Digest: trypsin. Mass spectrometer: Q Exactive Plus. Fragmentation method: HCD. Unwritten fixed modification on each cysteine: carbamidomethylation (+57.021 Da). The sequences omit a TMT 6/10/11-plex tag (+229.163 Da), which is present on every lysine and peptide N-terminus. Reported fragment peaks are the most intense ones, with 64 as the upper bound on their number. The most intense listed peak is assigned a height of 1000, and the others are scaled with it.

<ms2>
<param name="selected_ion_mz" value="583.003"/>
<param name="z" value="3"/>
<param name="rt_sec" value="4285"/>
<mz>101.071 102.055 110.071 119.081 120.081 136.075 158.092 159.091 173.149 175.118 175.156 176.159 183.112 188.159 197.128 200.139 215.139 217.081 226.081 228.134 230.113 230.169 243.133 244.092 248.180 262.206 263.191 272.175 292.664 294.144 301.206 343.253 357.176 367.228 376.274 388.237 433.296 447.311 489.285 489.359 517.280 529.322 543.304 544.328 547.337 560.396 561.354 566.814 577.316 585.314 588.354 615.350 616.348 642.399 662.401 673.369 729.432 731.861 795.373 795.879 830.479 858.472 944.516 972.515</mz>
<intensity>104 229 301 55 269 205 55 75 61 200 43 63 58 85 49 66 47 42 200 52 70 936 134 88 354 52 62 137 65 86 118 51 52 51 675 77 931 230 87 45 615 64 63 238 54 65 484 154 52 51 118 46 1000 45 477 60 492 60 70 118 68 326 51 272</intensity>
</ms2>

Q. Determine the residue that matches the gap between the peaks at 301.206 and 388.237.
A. The separation is 87.031, consistent with serine (S) at residue mass 87.032.

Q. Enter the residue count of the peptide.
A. It contains 12 residues.

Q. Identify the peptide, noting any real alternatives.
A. ASEVLENLTQGK 0.99

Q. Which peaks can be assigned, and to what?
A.
Q immonium	101.071
E immonium	102.055
int LT-H2O	197.128
int NL-CO	200.139
int LT	215.139
int SE	217.081
int EN-H2O	226.081
int NL	228.134
int TQ	230.113
whole tag	230.169
int LE	243.133
int EN	244.092
b1	301.206
int LEN	357.176
y1	376.274
b2	388.237
y2	433.296
a3	489.285
b3	517.280
y3-NH3	544.328
y3	561.354
a4	588.354
b4	616.348
y4	662.401
b5	729.432
a6	830.479
b6	858.472
a7	944.516
b7	972.515

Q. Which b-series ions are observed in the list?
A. b1, b2, b3, b4, b5, b6 and b7.

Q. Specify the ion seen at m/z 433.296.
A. At m/z 433.296: y2, corresponding to the last 2 residues (GK), charge 1+.

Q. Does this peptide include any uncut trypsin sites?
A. Zero missed sites.